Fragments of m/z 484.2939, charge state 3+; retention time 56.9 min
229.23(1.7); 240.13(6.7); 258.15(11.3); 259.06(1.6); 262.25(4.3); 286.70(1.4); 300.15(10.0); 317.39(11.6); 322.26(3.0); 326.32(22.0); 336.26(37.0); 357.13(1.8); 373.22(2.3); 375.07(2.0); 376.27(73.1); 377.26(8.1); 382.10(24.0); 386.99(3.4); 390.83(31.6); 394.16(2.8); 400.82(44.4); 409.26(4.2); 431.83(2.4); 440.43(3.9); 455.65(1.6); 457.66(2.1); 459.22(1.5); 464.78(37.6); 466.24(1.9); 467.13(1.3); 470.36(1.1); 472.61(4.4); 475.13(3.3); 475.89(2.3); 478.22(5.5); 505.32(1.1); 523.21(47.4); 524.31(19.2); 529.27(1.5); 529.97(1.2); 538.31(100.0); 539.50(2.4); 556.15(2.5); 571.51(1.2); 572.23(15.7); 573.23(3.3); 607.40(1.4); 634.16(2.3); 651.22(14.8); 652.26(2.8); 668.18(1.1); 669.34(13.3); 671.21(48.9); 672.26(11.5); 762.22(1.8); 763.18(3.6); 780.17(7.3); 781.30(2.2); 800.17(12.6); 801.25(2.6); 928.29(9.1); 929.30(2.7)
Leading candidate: (tmt)-TQLVEQFK(tmt)
Estimated confidence: high
Formula: C61[13C]8H113N13[15N]2O18; Bond coverage: 5 of 7; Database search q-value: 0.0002; Source protein: SLIT-ROBO Rho GTPase-activating protein 3 (Srgap3, Q812A2); Protein positions: 26-33; Taxon: Mus musculus; Observed mass: 1449.860 Da; Residues the ladder does not order: T1-L3
Marked peaks: 376.27 -> y1+, 523.21 -> y2+, 651.22 -> y3+, 326.32 -> y3++, 780.17 -> y4+, 390.83 -> y4++, 572.23 -> b3+, 671.21 -> b4+, 336.26 -> b4++, 800.17 -> b5+, 400.82 -> b5++, 928.29 -> b6+, 464.78 -> b6++, 538.31 -> b7++, 634.16 -> y3-NH3+, 382.10 -> y4-NH3++ or y4-H2O++, 478.22 -> p-H2O+++, 377.26 -> y1+ iso1, 524.31 -> y2+ iso1, 573.23 -> b3+ iso1, 652.26 -> y3+ iso1, 672.26 -> b4+ iso1, 781.30 -> y4+ iso1, 801.25 -> b5+ iso1, 929.30 -> b6+ iso1

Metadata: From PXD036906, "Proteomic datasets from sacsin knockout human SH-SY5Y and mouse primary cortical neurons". Organism of origin: Mus musculus. Cleaved with trypsin. Peptides were fragmented with CID. MS2 resolution: low (0.5 m/z tolerance).